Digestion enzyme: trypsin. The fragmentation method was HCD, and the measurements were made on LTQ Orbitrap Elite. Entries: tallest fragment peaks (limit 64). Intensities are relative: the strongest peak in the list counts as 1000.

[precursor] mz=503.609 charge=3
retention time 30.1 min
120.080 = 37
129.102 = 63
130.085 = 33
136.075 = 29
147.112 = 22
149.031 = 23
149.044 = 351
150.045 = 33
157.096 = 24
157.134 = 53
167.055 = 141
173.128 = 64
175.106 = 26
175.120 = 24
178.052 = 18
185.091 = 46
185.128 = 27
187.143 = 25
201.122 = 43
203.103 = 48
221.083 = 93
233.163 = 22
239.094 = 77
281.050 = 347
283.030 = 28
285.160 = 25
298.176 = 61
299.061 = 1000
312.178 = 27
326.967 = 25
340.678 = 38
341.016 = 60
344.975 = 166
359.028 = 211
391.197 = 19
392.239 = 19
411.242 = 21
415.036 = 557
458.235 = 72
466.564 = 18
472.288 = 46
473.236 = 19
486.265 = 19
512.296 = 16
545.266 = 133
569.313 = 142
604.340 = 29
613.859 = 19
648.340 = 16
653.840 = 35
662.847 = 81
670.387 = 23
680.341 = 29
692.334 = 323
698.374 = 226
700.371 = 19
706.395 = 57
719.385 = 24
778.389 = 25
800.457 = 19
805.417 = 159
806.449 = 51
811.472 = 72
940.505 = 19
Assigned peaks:
* 175.120 = y1
* 312.178 = y2
* 411.242 = y3
* 512.296 = y4
* 569.313 = y5
* 285.160 = y5^2+
* 662.847 = y11^2+
* 719.385 = y12^2+
* 185.128 = b2
* 698.374 = b6
* 811.472 = b7
* 940.505 = b8
* 680.341 = y6-H2O
* 340.678 = y6-H2O^2+
* 653.840 = y11-H2O^2+
* 157.134 = a2
* 670.387 = a6
Putative peptide: ALLRDEIEGTVHR (confident, 99%)
Monoisotopic mass: 1507.8107 Da
Bonds covered: 9 of 12
Measured neutral mass: 1507.805 Da